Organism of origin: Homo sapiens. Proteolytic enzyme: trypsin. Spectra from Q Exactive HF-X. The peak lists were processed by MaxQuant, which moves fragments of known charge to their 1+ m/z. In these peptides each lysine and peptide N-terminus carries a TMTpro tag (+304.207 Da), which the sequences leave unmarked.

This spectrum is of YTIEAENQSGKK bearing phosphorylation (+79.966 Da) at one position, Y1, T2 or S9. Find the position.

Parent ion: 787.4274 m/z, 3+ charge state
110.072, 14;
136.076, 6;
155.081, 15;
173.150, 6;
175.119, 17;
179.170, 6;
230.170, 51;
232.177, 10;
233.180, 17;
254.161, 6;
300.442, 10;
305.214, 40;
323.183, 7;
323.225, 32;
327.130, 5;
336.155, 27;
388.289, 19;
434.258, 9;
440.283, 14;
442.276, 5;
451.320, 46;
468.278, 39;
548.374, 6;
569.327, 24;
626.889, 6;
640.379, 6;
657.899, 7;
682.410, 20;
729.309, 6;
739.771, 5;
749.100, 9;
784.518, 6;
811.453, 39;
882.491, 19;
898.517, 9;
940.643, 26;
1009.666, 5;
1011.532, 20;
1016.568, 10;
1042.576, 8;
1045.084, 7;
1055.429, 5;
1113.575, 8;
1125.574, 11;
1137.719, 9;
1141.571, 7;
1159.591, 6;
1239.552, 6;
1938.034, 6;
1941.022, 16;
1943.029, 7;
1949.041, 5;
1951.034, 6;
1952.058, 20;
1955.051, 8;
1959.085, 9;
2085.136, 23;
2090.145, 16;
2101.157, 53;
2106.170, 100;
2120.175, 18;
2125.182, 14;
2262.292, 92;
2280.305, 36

There is a fit between b2 at 569.327, b3 at 682.410 and b4 at 811.453 and S9, and none between b2 at 569.327, b3 at 682.410 and b4 at 811.453 and T2. ion(s): b1 at 468.278, b2 at 569.327 and b4 at 811.453 | fits: S9 | does not fit: Y1. S9 carries the modification: YTIEAENQS(ph)GKK.

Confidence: 0.99
Peak assignments: immonium Y at 136.076; tag ion at 305.214; a1 at 440.283; y1 at 451.320; b1 at 468.278; b2 at 569.327; b3 at 682.410; b4 at 811.453; b5 at 882.491; y3 at 940.643; y4-H3PO4 at 1009.666; b6 at 1011.532; b7 at 1125.574; y5-H3PO4 at 1137.719